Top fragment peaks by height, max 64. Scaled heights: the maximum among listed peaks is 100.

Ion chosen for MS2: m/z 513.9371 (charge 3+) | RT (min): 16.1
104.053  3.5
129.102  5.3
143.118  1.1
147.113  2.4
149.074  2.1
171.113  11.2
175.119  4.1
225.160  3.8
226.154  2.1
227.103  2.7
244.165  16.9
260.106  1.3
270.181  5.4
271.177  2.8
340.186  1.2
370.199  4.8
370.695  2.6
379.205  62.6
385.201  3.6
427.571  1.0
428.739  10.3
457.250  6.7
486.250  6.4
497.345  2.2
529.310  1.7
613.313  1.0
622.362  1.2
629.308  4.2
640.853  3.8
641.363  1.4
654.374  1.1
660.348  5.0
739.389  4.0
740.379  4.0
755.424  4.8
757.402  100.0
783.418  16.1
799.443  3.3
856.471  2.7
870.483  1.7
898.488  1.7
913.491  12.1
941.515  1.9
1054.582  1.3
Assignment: MQPELAAPVRDGQK (fairly confident)
Mods: none; Elemental formula: C65H110N20O21S; Explained intensity: 7%; Bond coverage: 5 of 13; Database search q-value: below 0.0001; Protein match: Efflux transporter, RND family, MFP subunit (Amuc_0102, B2ULQ3); Species: Akkermansia muciniphila; Order taken from the database: M1-Q2, P3-L5, P8-Q13
Peak annotations: 147.113 y1 +K, 799.443 y7, 870.483 y8 +A, 941.515 y9 +A, 640.853 y12²⁺ +PEL, 427.571 y12³⁺, 260.106 b2 +MQ, 129.102 y1-H2O, 104.053 imm. M

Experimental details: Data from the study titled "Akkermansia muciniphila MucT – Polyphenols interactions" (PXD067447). This sample is of Akkermansia muciniphila ATCC BAA-835 origin. Experimental condition: strain: MucT (ATCC BAA-835); material: cells; medium: basal medium; treatment: vehicle control; time: 12 h. Digestion was done with trypsin. Which instrument and fragmentation? Orbitrap Exploris 480 and HCD.